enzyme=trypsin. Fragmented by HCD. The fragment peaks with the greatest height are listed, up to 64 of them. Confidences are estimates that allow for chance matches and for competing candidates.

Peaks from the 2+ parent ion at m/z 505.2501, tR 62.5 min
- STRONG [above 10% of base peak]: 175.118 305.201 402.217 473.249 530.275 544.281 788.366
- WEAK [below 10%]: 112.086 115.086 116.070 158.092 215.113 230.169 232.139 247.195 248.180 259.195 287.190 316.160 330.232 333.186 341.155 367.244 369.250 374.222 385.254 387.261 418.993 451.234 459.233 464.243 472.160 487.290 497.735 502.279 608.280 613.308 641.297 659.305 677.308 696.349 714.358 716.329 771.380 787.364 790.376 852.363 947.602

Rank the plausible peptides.
[TMT6plex]-GDGAM[Oxidation]TGR
Certainty: 0.99
Could also be: none found

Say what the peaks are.
112.09 immonium R-NH3, 158.09 y1-NH3, 175.12 y1, 215.11 y2-NH3, 230.17 cleaved tag, 232.14 y2, 259.20 a1, 287.19 b1, 316.16 y3-NH3, 333.19 y3, 374.22 a2, 402.22 b2, 459.23 b3, 473.25 prec-CH4SO++, 502.28 a4, 530.28 b4, 544.28 y6-CH4SO, 608.28 y6, 613.31 b5-CH4SO, 659.31 y7-CH4SO, 677.31 b5, 714.36 b6-CH4SO, 771.38 b7-CH4SO

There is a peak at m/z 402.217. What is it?
What appears at m/z 402.217 is b2, namely the first 2 residues (GD), charge 1+.